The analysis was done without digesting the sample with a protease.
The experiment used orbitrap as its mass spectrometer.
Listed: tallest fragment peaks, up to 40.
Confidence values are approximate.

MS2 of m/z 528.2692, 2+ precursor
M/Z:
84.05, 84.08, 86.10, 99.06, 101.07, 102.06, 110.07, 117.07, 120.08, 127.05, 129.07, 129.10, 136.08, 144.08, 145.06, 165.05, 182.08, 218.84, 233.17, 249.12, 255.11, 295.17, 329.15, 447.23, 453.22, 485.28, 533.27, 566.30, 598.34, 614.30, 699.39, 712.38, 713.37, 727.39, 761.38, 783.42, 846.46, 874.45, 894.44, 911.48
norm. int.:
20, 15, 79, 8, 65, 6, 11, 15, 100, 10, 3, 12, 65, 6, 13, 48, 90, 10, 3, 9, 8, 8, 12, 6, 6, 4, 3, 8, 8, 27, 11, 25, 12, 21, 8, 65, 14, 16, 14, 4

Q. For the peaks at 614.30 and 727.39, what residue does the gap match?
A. The observed gap, 113.09, agrees with the residue mass of leucine or isoleucine (L/I), 113.08.

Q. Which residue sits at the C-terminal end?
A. Tyrosine [Y].

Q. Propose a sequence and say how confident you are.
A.
* GSQANRLFY [confident]

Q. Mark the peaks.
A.
182.08 → y1
329.15 → y2
598.34 → y4
712.38 → y5
783.42 → y6
911.48 → y7
145.06 → b2
614.30 → b6
727.39 → b7
874.45 → b8
894.44 → y7-17
127.05 → b2-18
255.11 → b3-18
117.07 → a2
846.46 → a8
84.05 → immonium Q-17
86.10 → immonium L/I
101.07 → immonium Q
120.08 → immonium F
136.08 → immonium Y

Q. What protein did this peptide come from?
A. Glucose-6-phosphate 1-dehydrogenase (G6PD, P11413), residues 131 to 139.

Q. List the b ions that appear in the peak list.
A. b2, b6, b7 and b8.

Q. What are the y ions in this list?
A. y1, y2, y4, y5, y6 and y7.

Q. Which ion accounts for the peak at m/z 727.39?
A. At m/z 727.39: b7, corresponding to the first 7 residues (GSQANRL), charge 1+.